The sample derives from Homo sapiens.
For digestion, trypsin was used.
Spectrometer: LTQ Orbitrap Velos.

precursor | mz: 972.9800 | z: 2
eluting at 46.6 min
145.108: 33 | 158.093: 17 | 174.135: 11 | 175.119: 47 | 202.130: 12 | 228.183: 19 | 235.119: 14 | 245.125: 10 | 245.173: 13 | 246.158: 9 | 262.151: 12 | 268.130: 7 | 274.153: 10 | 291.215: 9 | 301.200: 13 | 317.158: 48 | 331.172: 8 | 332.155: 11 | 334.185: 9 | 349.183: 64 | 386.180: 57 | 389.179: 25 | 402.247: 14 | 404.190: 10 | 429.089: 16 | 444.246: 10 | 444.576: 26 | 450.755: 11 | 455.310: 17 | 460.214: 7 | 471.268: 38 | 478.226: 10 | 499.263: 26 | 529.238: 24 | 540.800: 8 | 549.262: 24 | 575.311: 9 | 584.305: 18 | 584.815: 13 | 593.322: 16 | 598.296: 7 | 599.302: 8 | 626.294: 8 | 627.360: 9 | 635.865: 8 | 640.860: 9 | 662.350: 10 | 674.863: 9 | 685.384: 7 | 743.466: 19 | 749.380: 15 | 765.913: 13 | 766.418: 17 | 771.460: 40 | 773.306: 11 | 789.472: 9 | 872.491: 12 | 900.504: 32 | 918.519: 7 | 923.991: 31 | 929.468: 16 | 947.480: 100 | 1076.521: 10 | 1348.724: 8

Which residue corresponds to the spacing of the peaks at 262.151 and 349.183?
A gap of 87.032 fits serine (S), residue mass 87.032.

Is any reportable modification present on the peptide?
Yep: an iTRAQ 4-plex tag on the N-terminus, phosphorylation on S3 and an iTRAQ 4-plex tag on K5.

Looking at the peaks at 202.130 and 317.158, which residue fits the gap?
For a gap of 115.028, the match is aspartate (D), with residue mass 115.027.

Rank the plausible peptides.
[+144.1021]-GDS[+79.9663]LK[+144.1021]EPTSIAESSR [near certain, 99%]

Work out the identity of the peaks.
y1 = 175.119 | y2 = 262.151 | y3 = 349.183 | y4 = 478.226 | y5 = 549.262 | y6 = 662.350 | y7 = 749.380 | y9 = 947.480 | y10 = 1076.521 | y11 = 1348.724 | y11²⁺ = 674.863 | b1 = 202.130 | b2 = 317.158 | y1-NH3 = 158.093 | y2-NH3 = 245.125 | y3-H2O = 331.172 | y3-NH3 = 332.155 | y4-H2O = 460.214 | y9-H2O = 929.468 | y13-H3PO4²⁺ = 765.913 | b3-H3PO4 = 386.180 | b4-H3PO4 = 499.263 | b5-H3PO4 = 771.460 | b6-H3PO4 = 900.504 | b9-H3PO4²⁺ = 593.322 | b11-H3PO4²⁺ = 685.384 | a1 = 174.135 | precursor-H3PO4²⁺ = 923.991 | int K[+144.1021]E = 402.247 | int PTSIAE = 599.302 | tag ion = 145.108 | y13-H3PO4²⁺ iso1 = 766.418

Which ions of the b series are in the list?
b1 and b2.